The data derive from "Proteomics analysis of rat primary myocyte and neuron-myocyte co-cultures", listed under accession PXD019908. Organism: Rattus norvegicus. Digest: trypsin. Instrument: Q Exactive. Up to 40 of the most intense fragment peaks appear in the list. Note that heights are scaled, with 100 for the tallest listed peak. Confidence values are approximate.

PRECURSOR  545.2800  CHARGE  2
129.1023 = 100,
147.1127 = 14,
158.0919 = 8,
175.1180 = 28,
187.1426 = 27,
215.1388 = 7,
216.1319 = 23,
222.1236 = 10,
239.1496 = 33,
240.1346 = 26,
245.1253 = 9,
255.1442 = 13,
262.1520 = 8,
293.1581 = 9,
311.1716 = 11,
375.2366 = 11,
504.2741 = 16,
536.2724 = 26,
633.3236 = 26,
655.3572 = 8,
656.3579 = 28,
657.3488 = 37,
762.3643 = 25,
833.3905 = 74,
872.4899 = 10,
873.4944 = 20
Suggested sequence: QKAEEELSR, probability 99%
Elemental formula: C44H76N14O18 | Calculated mass: 1088.5462 Da | Share of listed intensity explained: 50% | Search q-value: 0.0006 | Neutral mass: 1088.545 Da | Order taken from the database: Q1-K2
Fragment annotation:
129.1023 = 100 "none",
147.1127 = 14 "none",
158.0919 = 8 "y1-NH3",
175.1180 = 28 "y1",
187.1426 = 27 "none",
215.1388 = 7 "none",
216.1319 = 23 "none",
222.1236 = 10 "none",
239.1496 = 33 "b2-H2O",
240.1346 = 26 "b2-NH3",
245.1253 = 9 "y2-NH3",
255.1442 = 13 "none",
262.1520 = 8 "y2",
293.1581 = 9 "none",
311.1716 = 11 "b3-NH3",
375.2366 = 11 "y3",
504.2741 = 16 "y4",
536.2724 = 26 "parent-H2O 2+",
633.3236 = 26 "y5",
655.3572 = 8 "none",
656.3579 = 28 "none",
657.3488 = 37 "none",
762.3643 = 25 "y6",
833.3905 = 74 "y7",
872.4899 = 10 "none",
873.4944 = 20 "none"